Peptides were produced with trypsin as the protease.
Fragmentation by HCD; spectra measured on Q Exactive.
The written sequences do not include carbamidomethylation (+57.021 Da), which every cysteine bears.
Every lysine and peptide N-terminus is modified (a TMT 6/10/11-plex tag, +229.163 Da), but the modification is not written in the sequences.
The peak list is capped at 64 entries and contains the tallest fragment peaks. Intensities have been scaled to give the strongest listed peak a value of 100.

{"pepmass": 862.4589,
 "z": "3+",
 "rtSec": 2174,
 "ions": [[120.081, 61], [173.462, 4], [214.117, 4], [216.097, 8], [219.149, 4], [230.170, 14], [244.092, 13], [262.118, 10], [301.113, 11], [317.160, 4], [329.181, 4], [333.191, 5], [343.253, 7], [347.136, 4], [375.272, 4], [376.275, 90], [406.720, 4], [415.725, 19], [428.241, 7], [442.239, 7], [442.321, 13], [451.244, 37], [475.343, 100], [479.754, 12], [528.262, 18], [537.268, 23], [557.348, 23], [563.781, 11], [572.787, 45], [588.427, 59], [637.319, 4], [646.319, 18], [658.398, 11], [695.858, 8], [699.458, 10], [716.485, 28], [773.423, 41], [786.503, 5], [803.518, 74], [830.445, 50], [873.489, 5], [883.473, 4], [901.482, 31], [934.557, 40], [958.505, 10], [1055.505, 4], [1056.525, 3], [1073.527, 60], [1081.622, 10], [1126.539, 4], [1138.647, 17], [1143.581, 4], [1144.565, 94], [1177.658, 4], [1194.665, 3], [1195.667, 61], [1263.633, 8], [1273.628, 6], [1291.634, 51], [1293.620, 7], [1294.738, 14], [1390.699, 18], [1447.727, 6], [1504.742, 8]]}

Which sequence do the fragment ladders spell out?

Precursor m/z = 862.4589, charge = 3+, neutral mass = 2584.355 Da.

From a start of water plus a proton (19.018), the y ions read from the C-terminal end:
y1 376.275: +357.257 = K(+229.16)
y2 475.343: +99.068 = V
y3 588.427: +113.084 = L/I
y4 716.485: +128.058 = Q
y5 803.518: +87.033 = S
y6 934.557: +131.039 = M
y7 1081.622: +147.065 = F
y8 1138.647: +57.025 = G
y9 1195.667: +57.020 = G
y10 1294.738: +99.071 = V
Last y -> MH+ (whole peptide): 1290.62 = a gap of unknown composition

For the b series, read from the N-terminus and start from a proton (1.007):
b1 343.253: +342.246 = L/I with the terminal +229.16
b2 442.321: +99.068 = V
b3 557.348: +115.027 = D
b4 658.398: +101.050 = T
b5 773.423: +115.025 = possibly D
b6 830.445: +57.022 = G
b7 901.482: +71.037 = A
b8 958.505: +57.023 = G
b9 1073.527: +115.022 = D
b10 1144.565: +71.038 = A
b11 1291.634: +147.069 = F
b12 1390.699: +99.065 = V
b13 1447.727: +57.028 = G
b14 1504.742: +57.015 = G

Putting the steps together: LVDT[gap 115.025]GAGDAFVGGFMSQLVK. This is not a full sequence. L = Leu or Ile.

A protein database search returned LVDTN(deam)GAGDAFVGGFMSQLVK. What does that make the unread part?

Gap 115.025 -> N(deam) (115.027)
Calculated mass 2584.361 Da; observed 2584.355 Da.

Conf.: 0.99
Peak identities: 376.275 y1, 475.343 y2, 588.427 y3, 716.485 y4, 803.518 y5, 934.557 y6, 1081.622 y7, 1138.647 y8, 1195.667 y9, 1294.738 y10, 343.253 b1, 442.321 b2, 557.348 b3, 658.398 b4, 773.423 b5, 830.445 b6, 901.482 b7, 958.505 b8, 1073.527 b9, 1144.565 b10, 1291.634 b11, 1390.699 b12, 1447.727 b13, 1504.742 b14, 699.458 y4-NH3, 1177.658 y9-H2O, 883.473 b7-H2O, 1273.628 b11-H2O, 873.489 a7, 1263.633 a11, 214.117 int(VGG), 216.097 int(SQ), 244.092 int(N(deam)GA), 262.118 int(GGF), 301.113 int(N(deam)GAG), 329.181 int(SQL), 347.136 int(MSQ), 120.081 immonium F, 230.170 tag ion